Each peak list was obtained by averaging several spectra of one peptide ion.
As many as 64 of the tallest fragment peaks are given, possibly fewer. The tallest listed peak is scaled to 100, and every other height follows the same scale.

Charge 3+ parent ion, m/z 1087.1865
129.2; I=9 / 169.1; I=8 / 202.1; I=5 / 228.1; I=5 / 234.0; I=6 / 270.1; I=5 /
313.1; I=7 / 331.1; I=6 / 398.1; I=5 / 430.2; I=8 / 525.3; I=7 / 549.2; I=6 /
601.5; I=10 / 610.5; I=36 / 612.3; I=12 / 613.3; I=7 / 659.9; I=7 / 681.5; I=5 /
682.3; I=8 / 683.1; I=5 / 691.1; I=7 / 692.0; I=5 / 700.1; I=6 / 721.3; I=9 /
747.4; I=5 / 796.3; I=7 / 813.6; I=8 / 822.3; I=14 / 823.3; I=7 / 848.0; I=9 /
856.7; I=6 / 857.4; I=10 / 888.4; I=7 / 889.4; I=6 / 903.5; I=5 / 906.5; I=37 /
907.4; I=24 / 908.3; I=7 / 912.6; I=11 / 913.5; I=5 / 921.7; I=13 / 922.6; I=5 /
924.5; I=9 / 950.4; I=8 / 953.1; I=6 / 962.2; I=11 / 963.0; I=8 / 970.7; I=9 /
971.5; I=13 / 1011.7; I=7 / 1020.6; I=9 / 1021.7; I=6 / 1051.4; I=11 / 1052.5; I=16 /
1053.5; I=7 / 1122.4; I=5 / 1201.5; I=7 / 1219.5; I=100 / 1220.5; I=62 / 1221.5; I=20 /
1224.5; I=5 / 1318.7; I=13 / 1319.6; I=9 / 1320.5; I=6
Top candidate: KPALDSPSQQGDSSIN[Deamidated]SEVVPATQTGDESVSK - 0.75; or KPALDSPSQQ[Deamidated]GDSSINSEVVPATQTGDESVSK - 0.20
Too few site-determining ions to place the modification firmly.
Peak assignments for the leading candidate:
y12 1219.5
y12 13C 1220.5
b9-H2O 906.5
y12(2+) 610.5
b10 1052.5
y8 822.3
y13 1318.7
b19(2+) 971.5
b18(2+) 921.7
b6 612.3
y10 1051.4
b17(2+) 857.4
y7 721.3
y13 13C 1319.6
b9 924.5
y9 950.4
b10 13C 1053.5
y13(2+) 659.9
b5 525.3
b8 796.3
y12-H2O 1201.5
y8 13C 823.3
y2 234.0
y5 549.2
y11 1122.4
b12 1224.5

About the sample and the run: Sample: Zea mays. The spectra were recorded with HCD fragmentation. Low-resolution MS/MS; allow 0.5 m/z on fragment masses.